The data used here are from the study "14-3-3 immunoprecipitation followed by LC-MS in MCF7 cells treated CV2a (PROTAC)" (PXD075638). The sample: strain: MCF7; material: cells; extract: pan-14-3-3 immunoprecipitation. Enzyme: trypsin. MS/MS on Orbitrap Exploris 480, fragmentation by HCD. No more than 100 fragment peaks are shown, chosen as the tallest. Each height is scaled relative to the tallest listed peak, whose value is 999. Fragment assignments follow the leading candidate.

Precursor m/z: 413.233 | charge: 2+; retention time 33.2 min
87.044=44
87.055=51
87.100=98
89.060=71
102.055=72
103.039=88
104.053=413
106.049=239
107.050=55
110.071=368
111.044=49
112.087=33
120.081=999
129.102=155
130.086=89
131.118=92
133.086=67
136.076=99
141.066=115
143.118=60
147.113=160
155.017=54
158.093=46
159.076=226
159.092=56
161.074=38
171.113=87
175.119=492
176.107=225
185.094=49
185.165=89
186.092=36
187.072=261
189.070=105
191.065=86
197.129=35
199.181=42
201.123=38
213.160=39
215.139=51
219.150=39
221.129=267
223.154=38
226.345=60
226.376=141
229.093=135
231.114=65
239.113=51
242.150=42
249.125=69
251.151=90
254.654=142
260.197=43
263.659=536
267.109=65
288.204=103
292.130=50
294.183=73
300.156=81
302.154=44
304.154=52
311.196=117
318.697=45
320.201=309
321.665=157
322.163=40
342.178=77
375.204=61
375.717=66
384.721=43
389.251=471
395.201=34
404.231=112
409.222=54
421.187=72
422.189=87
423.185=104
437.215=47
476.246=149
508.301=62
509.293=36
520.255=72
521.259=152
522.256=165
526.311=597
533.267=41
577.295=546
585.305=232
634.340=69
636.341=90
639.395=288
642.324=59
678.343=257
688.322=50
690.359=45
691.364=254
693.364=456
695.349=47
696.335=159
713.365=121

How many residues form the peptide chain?
Its length is 7 residues.

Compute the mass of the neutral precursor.
824.451 Da [(m/z − 1.00728) × 2].

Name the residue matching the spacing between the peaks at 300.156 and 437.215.
A residue mass of 137.059, that of histidine (H), matches the observed gap of 137.059.

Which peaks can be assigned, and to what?
102.055 → E immonium
110.071 → H immonium
112.087 → R-NH3 immonium
158.093 → y(1)-NH3
159.076 → a(2)
175.119 → y(1)
187.072 → b(2)
254.654 → y(4)-H2O^2
263.659 → y(4)^2
288.204 → y(2)
300.156 → b(3)
311.196 → y(5)-H2O^2
320.201 → y(5)^2
375.717 → y(6)-H2O^2
384.721 → y(6)^2
389.251 → y(3)
404.231 → prec-H2O^2
409.222 → a(4)
437.215 → b(4)
508.301 → y(4)-H2O
520.255 → b(5)-H2O
526.311 → y(4)
639.395 → y(5)

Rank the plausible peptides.
GELHTLR
Certainty: secure, 99%

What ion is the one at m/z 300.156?
Assignment for m/z 300.156: b(3), i.e. the first 3 residues (GEL), charge 1+.